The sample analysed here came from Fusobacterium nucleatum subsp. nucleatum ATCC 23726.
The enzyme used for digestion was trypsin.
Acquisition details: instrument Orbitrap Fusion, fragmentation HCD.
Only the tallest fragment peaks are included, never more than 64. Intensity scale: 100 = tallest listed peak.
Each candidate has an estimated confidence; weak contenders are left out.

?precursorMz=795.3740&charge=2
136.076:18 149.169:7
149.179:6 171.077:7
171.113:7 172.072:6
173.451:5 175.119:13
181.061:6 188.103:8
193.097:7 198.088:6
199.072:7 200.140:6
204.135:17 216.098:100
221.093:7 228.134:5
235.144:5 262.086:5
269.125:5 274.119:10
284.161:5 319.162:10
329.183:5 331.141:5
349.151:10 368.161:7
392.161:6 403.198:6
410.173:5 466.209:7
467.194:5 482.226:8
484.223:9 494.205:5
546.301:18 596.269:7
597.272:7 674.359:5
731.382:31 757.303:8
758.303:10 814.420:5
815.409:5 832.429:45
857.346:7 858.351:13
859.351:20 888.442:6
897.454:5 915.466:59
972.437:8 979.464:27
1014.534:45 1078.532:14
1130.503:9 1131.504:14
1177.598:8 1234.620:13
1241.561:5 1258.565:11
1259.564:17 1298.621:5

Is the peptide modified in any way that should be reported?
Yes, it carries oxidation on M7.

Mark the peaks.
mz,ion
175.119,y1
546.301,y5
674.359,y6
731.382,y7
832.429,y8
979.464,y9
1078.532,y10
1298.621,y12
349.151,b4
814.420,y8-H2O
815.409,y8-NH3
915.466,y9-CH4SO
1014.534,y10-CH4SO
1177.598,y11-CH4SO
1234.620,y12-CH4SO
274.119,b3-H2O
331.141,b4-H2O
494.205,b5-H2O
368.161,internal FGY
410.173,internal YVM(+15.99)
467.194,internal GYVM(+15.99)
136.076,Imm-Y

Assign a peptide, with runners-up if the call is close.
GSFGYVM(+15.99)TGQGNTVR (confident)

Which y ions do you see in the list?
y1, y5, y6, y7, y8, y9, y10 and y12.

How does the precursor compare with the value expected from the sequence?
Calculation gives m/z 795.3725, hence an error of +1.9 ppm.